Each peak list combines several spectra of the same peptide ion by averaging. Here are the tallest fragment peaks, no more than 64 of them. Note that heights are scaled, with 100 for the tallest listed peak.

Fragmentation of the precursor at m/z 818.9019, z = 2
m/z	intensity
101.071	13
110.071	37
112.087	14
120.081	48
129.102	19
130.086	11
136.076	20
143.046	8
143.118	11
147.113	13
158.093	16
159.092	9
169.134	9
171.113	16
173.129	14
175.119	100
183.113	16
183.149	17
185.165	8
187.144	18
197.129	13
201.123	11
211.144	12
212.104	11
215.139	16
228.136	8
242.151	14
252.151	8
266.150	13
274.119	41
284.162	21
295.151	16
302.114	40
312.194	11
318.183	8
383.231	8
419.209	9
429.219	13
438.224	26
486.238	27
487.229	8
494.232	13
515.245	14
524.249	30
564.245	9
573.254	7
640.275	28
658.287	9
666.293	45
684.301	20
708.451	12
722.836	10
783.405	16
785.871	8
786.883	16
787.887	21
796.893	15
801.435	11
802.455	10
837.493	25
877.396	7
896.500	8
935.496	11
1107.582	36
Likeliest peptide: DWLN(deam)PNLGYVTTSR (confidence 0.90)
Formula: C73H109N19O24
Bond coverage: 4 of 13
Stretches of unproven order: D1-W2, L3-N4, P5-L7, G8-S13
Matched peaks:
101.071	13	?
110.071	37	?
112.087	14	imm(R-NH3)
120.081	48	?
129.102	19	?
130.086	11	?
136.076	20	imm(Y)
143.046	8	?
143.118	11	?
147.113	13	?
158.093	16	y1-NH3
159.092	9	imm(W)
169.134	9	?
171.113	16	?
173.129	14	?
175.119	100	y1
183.113	16	?
183.149	17	?
185.165	8	?
187.144	18	?
197.129	13	?
201.123	11	?
211.144	12	?
212.104	11	?
215.139	16	?
228.136	8	?
242.151	14	?
252.151	8	?
266.150	13	?
274.119	41	a2
284.162	21	?
295.151	16	?
302.114	40	b2
312.194	11	?
318.183	8	?
383.231	8	?
419.209	9	?
429.219	13	?
438.224	26	?
486.238	27	?
487.229	8	?
494.232	13	?
515.245	14	?
524.249	30	?
564.245	9	?
573.254	7	?
640.275	28	?
658.287	9	?
666.293	45	?
684.301	20	?
708.451	12	?
722.836	10	?
783.405	16	y7
785.871	8	?
786.883	16	?
787.887	21	?
796.893	15	?
801.435	11	?
802.455	10	?
837.493	25	?
877.396	7	?
896.500	8	?
935.496	11	?
1107.582	36	y10

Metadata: Source species: Escherichia coli. Fragmentation by HCD.